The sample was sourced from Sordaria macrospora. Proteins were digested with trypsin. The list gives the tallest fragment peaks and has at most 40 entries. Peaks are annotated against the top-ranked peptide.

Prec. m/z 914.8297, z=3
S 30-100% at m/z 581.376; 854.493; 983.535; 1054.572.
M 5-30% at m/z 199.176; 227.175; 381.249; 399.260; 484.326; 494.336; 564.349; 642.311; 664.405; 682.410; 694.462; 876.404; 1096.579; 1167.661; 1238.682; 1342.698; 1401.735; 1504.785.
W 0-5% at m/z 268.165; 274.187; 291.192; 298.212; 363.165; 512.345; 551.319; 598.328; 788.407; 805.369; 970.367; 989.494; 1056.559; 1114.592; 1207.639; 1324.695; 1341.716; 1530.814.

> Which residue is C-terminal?
Arginine, symbol R.

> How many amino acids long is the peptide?
A total of 25 residues.

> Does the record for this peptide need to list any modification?
Yes. Mods: carbamidomethylation on C19.

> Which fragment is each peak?
- b2, 227.175
- y2, 274.187
- y5(2+), 291.192
- b3, 298.212
- internal-QYA, 363.165
- b4-H2O, 381.249
- b4, 399.260
- y4, 484.326
- b5-H2O, 494.336
- b5, 512.345
- y5-NH3, 564.349
- y5, 581.376
- internal-PSETVQ, 642.311
- b7-H2O, 682.410
- y6, 694.462
- y7, 854.493
- y8, 983.535
- y9, 1054.572
- b11-H2O, 1096.579
- b11, 1114.592
- y10, 1167.661
- y11, 1238.682
- b13-NH3, 1324.695
- b13, 1341.716
- b14, 1504.785

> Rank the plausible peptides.
LIATLSTPSETVQYAIAEC[+57.0215]LPPLVR, 99%

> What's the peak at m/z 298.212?
Peak at m/z 298.212, assigned b3: the first 3 residues (LIA), charge 1+.

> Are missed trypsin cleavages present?
Count: 0.

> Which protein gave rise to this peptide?
eIF-2-alpha kinase activator GCN1 (SMACR_07644, A0A8S8ZWV6), residues 1339 to 1363.

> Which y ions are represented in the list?
y2, y4, y5, y6, y7, y8, y9, y10 and y11.